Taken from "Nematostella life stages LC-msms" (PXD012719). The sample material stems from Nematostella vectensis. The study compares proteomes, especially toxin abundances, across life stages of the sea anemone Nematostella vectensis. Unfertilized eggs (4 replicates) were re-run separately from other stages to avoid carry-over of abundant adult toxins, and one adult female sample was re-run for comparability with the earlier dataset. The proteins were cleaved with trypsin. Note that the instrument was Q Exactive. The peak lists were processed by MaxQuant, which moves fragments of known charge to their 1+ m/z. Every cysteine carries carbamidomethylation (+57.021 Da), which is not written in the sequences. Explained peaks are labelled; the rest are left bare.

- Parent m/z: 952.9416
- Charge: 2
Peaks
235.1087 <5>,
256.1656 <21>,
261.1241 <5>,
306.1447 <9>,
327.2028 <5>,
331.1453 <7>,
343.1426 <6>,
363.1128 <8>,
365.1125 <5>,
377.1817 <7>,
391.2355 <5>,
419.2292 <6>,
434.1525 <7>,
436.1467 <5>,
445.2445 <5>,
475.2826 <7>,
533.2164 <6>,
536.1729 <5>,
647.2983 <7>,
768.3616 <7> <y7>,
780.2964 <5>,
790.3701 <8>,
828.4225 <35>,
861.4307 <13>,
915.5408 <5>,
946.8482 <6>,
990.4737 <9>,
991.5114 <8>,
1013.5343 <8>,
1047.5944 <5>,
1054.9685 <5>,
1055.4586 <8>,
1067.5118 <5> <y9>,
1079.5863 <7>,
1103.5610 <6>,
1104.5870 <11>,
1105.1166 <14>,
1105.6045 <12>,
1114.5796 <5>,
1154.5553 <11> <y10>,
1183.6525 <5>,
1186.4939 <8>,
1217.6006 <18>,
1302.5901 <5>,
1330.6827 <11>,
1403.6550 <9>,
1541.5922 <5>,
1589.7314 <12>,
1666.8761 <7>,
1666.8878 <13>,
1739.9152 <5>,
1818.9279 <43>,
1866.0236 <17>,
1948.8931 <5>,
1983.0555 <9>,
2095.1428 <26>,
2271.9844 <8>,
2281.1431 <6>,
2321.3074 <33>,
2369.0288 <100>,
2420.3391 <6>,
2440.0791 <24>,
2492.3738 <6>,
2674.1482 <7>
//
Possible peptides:
1. AAASSDTFSLWNTSGSFR (low)
Neutral mass: 1903.869 Da